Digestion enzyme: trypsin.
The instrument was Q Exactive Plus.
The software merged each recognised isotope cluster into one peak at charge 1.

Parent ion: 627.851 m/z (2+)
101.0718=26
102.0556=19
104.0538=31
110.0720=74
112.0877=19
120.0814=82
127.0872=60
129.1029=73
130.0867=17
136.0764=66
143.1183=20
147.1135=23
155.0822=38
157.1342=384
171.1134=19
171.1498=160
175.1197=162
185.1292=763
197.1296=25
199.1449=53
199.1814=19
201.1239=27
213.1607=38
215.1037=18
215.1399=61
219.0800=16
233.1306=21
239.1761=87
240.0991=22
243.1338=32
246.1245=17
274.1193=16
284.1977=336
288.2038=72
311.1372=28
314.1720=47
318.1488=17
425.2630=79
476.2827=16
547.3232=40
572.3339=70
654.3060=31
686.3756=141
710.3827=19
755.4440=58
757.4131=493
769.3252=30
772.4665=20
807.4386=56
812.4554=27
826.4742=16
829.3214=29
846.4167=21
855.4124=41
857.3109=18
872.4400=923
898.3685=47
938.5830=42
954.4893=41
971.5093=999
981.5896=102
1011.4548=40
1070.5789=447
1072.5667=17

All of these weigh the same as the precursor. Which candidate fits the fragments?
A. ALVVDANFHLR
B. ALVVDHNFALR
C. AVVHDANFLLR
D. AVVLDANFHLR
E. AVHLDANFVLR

A
Matched b and y ion counts: 11 for A, 8 for B, 3 for C, 8 for D and 3 for E.

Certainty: firm, 99%
Annotation: 971.51: y8, 872.44: y7, 185.13: b2, 757.41: y6, 1070.58: y9, 157.13: a2, 284.20: b3, 175.12: y1, 171.15: internal-VV-28, 686.38: y5, 120.08: imm F, 425.26: y3, 110.07: imm H, 288.20: y2, 572.33: y4, 199.14: internal-VV, 314.17: internal-VVD, 954.49: y8-17, 855.41: y7-17, 213.16: internal-LV, 112.09: imm R-17, 215.10: internal-VD